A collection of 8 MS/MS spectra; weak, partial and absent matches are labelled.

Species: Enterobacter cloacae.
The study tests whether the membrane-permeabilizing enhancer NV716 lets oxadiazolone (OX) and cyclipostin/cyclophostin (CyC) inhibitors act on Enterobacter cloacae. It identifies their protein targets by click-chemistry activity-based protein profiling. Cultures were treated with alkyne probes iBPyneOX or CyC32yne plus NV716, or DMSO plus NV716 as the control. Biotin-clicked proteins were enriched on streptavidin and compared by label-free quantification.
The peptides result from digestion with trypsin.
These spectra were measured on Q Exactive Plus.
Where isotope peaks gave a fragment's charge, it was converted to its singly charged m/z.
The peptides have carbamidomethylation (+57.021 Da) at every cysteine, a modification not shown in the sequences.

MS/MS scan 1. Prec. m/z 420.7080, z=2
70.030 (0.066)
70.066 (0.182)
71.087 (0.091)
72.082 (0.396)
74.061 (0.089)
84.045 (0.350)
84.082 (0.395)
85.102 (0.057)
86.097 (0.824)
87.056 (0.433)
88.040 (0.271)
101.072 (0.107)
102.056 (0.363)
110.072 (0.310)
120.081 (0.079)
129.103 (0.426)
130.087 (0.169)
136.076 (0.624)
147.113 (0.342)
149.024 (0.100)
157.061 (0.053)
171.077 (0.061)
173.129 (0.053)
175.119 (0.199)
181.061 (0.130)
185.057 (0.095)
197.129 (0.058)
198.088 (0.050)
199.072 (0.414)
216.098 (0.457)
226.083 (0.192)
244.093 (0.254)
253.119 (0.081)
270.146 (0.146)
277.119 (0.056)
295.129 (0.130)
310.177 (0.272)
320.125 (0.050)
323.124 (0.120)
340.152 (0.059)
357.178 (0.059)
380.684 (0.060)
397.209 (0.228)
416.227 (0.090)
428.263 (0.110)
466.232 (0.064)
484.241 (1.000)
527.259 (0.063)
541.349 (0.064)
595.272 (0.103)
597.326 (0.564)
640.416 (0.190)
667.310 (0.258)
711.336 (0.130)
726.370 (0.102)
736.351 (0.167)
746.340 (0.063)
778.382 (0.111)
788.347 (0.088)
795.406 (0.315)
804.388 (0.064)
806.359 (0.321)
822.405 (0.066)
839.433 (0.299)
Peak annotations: y1 +K at 147.11 | y2 +Y at 310.18 | y3 +S at 397.21 | y4 +S at 484.24 | y5 +L at 597.33 | y6 +E at 726.37 | b2 +NE at 244.09 | b3 +L at 357.18 | y1-H2O at 129.10 | y1-NH3 at 130.09 | y4-H2O at 466.23 | b2-H2O at 226.08 | b3-NH3 at 340.15 | a1 at 87.06 | a2 at 216.10 | immonium E-H2O at 84.05 | immonium K-NH3 at 84.08 | immonium L/I at 86.10 | immonium E at 102.06 | immonium Y at 136.08
Top candidate: NELSSYK
Probability correct: 98%
Modifications: none
Mass error: -1.2 ppm
Share of listed intensity explained: 54%

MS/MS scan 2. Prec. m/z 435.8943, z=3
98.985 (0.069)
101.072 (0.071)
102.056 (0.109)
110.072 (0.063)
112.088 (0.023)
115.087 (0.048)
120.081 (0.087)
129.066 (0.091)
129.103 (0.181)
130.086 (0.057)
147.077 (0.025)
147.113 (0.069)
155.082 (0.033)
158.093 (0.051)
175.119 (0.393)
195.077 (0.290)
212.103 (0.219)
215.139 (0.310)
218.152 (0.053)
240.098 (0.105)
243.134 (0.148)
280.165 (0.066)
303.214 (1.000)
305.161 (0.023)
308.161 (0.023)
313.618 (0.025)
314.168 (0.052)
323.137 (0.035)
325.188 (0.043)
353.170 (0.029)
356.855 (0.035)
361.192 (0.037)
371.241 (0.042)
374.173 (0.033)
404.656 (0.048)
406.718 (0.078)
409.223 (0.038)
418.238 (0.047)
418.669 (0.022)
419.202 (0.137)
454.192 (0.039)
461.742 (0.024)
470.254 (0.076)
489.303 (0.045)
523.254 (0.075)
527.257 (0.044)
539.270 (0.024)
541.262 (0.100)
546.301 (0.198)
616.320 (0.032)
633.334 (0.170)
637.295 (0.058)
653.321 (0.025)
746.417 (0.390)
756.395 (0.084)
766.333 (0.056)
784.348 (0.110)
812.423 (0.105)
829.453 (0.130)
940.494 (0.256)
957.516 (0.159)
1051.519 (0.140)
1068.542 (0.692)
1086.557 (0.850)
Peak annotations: y1 +K at 147.11 | y2 +A at 218.15 | b7 at 812.42 | y1-H2O at 129.10 | y1-NH3 at 130.09 | b2-NH3 at 240.10 | a1 at 101.07 | immonium E at 102.06 | immonium F at 120.08
Top candidate: QQEELLAEFAK
Probability correct: 25%

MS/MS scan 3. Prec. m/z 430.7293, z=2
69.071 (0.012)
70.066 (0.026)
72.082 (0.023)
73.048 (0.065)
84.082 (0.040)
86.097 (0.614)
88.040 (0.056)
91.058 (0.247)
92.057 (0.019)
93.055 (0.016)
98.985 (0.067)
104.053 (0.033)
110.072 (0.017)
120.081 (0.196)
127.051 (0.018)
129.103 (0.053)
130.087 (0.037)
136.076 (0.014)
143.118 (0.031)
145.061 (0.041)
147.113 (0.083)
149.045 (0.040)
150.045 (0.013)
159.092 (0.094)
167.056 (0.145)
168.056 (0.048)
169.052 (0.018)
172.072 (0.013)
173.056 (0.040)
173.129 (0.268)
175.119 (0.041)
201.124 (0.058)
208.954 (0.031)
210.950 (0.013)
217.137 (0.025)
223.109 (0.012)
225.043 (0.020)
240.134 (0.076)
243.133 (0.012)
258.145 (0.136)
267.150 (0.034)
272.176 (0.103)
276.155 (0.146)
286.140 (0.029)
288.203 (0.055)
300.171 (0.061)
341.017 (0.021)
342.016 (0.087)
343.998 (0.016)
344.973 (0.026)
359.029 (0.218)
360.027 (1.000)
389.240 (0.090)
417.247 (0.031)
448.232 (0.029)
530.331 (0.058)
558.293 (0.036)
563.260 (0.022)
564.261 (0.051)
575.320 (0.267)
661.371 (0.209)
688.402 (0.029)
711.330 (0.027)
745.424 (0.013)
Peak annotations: y1 +K at 147.11 | y2 +E at 276.16 | y3 +I at 389.24 | y4 +W at 575.32 | y5 +I at 688.40 | y6 +G at 745.42 | b2 +DG at 173.06 | b3 +I at 286.14 | y1-H2O at 129.10 | y1-NH3 at 130.09 | y4-NH3 at 558.29 | a1 at 88.04 | a2 at 145.06 | a3 at 258.15 | immonium K-NH3 at 84.08 | immonium L/I at 86.10 | immonium W at 159.09
Top candidate: DGIWIEK
Probability correct: 95%
Modifications: none
Mass error: +0.1 ppm
Share of listed intensity explained: 33%

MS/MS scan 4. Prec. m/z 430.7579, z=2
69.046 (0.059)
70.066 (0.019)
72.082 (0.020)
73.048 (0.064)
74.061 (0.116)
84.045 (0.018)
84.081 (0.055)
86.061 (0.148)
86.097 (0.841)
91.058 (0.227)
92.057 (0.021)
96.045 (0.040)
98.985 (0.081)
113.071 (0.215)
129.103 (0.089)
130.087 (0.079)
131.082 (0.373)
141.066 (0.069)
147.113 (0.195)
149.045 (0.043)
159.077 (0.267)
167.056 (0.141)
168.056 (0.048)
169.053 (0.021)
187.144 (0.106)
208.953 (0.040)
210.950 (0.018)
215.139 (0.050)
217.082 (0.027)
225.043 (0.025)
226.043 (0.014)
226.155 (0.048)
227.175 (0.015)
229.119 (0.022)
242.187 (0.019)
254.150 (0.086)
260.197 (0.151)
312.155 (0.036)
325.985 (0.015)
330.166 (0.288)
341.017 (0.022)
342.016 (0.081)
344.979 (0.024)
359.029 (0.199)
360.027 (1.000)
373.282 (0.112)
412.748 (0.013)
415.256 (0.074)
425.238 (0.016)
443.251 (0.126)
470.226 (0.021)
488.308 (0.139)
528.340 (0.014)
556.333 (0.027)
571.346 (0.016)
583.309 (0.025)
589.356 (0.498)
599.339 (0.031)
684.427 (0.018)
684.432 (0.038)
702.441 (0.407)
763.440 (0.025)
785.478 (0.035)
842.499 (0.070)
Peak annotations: y1 +K at 147.11 | y2 +L at 260.20 | y3 +L at 373.28 | y4 +D at 488.31 | y5 +T at 589.36 | y6 +L at 702.44 | b2 +GT at 159.08 | y1-H2O at 129.10 | y1-NH3 at 130.09 | y2-H2O at 242.19 | y5-H2O at 571.35 | y6-H2O at 684.43 | y7-H2O at 785.48 | b2-H2O at 141.07 | b3-H2O at 254.15 | b5-H2O at 470.23 | b6-H2O at 583.31 | a2 at 131.08 | int. TL-CO at 187.14 | int. TL at 215.14 | int. TD at 217.08 | int. LL at 227.18 | int. DL at 229.12 | int. LTD-H2O at 312.16 | int. LTD at 330.17 | int. LTDL at 443.25 | immonium T at 74.06 | immonium K-NH3 at 84.08 | immonium L/I at 86.10
Top candidate: GTLTDLLK
Probability correct: 98%
Modifications: none
Mass error: -0.3 ppm
Share of listed intensity explained: 59%

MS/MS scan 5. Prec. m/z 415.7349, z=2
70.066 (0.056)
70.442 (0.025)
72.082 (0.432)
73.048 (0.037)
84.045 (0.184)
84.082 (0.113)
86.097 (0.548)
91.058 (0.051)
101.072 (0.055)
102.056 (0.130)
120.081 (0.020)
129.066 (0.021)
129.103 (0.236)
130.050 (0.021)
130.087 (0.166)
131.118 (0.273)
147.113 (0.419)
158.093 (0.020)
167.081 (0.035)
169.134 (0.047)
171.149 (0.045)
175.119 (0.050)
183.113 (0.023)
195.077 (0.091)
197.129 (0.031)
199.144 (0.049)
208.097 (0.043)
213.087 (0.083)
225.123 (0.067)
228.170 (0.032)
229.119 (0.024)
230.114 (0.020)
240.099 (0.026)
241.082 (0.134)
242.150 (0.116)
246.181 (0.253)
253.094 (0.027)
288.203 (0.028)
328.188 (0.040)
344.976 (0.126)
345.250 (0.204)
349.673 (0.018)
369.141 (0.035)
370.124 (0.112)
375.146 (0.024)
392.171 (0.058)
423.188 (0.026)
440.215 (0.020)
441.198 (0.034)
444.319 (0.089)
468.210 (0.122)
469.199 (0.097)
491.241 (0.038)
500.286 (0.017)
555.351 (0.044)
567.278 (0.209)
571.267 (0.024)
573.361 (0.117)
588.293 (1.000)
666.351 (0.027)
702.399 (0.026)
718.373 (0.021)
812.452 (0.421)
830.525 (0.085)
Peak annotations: y1 +K at 147.11 | y2 +V at 246.18 | y3 +V at 345.25 | y4 +V at 444.32 | y5 +E at 573.36 | y6 +E at 702.40 | y1-H2O at 129.10 | y1-NH3 at 130.09 | y2-H2O at 228.17 | y5-H2O at 555.35 | b2-H2O at 240.10 | b2-NH3 at 241.08 | b3-H2O at 369.14 | b3-NH3 at 370.12 | b4-H2O at 468.21 | b5-H2O at 567.28 | b6-H2O at 666.35 | a1 at 101.07 | a2 at 230.11 | int. EVV at 328.19 | immonium V at 72.08 | immonium E-H2O at 84.05 | immonium K-NH3 at 84.08 | immonium E at 102.06
Top candidate: QEEVVVK
Probability correct: 99%
Modifications: none
Mass error: +0.9 ppm
Share of listed intensity explained: 46%

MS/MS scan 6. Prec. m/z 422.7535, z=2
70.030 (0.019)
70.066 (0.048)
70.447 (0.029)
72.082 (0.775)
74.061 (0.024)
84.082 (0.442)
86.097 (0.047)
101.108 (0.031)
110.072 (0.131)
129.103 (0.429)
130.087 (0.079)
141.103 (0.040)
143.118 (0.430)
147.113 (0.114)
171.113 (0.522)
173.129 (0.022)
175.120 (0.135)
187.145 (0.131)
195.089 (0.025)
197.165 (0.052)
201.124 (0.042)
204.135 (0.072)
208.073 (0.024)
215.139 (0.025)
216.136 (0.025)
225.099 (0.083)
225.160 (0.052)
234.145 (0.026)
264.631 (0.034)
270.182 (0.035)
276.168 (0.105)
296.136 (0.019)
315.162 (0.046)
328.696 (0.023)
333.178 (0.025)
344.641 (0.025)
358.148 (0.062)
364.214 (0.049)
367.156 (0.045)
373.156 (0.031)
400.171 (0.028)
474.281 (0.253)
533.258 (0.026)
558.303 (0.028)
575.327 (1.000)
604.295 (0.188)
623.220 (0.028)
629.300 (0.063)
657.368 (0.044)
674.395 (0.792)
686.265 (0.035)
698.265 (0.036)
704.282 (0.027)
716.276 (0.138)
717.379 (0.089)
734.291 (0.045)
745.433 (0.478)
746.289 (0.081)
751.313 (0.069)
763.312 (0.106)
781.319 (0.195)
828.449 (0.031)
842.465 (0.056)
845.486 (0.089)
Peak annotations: y1 +R at 175.12 | y4 +GNK at 474.28 | y5 +T at 575.33 | y6 +V at 674.40 | y7 +A at 745.43 | b2 +VA at 171.11 | b3 +V at 270.18 | y5-NH3 at 558.30 | y6-NH3 at 657.37 | y6-H2O++ at 328.70 | y7-H2O++ at 364.21 | a2 at 143.12 | int. VT-CO at 173.13 | int. VT at 201.12 | immonium V at 72.08 | immonium T at 74.06 | immonium K-NH3 at 84.08 | immonium K at 101.11
Top candidate: VAVTGNKR
Probability correct: 85%
Modifications: none
Mass error: -0.2 ppm
Share of listed intensity explained: 62%
Source protein: Large ribosomal subunit protein uL13 (rplM, A0A330GLI5)

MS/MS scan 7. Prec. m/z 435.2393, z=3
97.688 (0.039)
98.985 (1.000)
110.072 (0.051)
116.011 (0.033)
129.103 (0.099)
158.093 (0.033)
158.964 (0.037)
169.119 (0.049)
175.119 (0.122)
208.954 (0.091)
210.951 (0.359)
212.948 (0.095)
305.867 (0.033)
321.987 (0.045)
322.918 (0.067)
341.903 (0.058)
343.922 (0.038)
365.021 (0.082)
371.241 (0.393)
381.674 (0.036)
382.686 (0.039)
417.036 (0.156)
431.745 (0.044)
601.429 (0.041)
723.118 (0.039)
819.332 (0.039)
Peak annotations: none made
Top candidate: not identified

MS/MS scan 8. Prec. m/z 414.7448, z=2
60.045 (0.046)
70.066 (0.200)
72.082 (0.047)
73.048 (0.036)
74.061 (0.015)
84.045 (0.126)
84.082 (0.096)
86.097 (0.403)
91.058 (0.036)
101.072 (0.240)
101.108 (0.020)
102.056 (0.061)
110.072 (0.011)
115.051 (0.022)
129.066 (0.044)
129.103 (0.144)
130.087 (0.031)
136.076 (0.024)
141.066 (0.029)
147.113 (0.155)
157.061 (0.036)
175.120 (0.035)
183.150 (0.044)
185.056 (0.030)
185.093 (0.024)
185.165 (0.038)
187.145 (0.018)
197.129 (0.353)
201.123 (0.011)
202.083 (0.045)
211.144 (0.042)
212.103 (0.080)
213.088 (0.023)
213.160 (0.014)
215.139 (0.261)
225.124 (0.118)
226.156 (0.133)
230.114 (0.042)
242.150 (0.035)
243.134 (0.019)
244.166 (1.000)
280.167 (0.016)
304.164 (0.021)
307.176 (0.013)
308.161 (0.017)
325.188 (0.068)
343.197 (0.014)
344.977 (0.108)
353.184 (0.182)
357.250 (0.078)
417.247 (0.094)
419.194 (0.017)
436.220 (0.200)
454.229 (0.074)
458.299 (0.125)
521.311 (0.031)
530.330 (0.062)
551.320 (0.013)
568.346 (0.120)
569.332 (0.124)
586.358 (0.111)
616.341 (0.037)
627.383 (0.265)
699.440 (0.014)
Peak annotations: y1 +K at 147.11 | y2 +P at 244.17 | y3 +I at 357.25 | y4 +T at 458.30 | y5 +Q at 586.36 | y6 +L at 699.44 | b2 +EL at 243.13 | y1-H2O at 129.10 | y1-NH3 at 130.09 | y2-H2O at 226.16 | y5-H2O at 568.35 | y5-NH3 at 569.33 | b2-H2O at 225.12 | b3-H2O at 353.18 | b4-H2O at 454.23 | a1 at 102.06 | a2 at 215.14 | a3 at 343.20 | int. IP-CO at 183.15 | int. IP at 211.14 | int. QT-H2O at 212.10 | int. QT at 230.11 | int. LQ at 242.15 | immonium P at 70.07 | immonium T at 74.06 | immonium E-H2O at 84.05 | immonium K-NH3 at 84.08 | immonium L/I at 86.10 | immonium Q at 101.07 | immonium K at 101.11
Top candidate: ELQTIPK
Probability correct: 98%
Modifications: none
Mass error: -0.3 ppm
Share of listed intensity explained: 69%